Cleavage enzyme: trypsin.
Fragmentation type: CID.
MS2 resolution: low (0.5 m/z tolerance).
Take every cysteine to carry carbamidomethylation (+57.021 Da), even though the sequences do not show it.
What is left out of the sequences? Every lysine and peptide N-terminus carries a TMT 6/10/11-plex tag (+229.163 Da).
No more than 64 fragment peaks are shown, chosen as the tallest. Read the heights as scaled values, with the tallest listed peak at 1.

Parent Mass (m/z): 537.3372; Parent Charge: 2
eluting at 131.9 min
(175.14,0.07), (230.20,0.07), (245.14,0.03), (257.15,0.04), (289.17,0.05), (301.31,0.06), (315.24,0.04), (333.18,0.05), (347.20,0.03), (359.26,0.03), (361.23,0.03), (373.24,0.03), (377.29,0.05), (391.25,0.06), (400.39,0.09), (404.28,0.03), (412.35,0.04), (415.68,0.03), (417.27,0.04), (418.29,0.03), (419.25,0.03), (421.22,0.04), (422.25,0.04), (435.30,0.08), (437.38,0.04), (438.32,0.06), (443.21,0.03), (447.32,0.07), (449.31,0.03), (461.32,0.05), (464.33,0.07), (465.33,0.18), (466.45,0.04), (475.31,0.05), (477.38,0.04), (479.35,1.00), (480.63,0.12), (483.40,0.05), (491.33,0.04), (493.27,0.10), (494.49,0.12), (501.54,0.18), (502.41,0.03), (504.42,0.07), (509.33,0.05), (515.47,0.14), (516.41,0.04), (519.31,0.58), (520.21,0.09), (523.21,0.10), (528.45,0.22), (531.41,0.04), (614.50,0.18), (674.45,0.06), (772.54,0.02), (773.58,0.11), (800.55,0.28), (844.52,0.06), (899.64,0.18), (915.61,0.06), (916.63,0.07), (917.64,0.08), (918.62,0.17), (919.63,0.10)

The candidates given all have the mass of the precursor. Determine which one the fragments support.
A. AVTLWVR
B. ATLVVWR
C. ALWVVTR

A

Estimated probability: 98%
Peak assignments:
y1+	175.14
b1+	301.31
b2+	400.39
b3-H2O+	483.40
b3+	501.54
b3+ iso1	502.41
parent-H2O++	528.45
b4+	614.50
y5+	674.45
a5+	772.54
y6+	773.58
b5+	800.55
b6+	899.64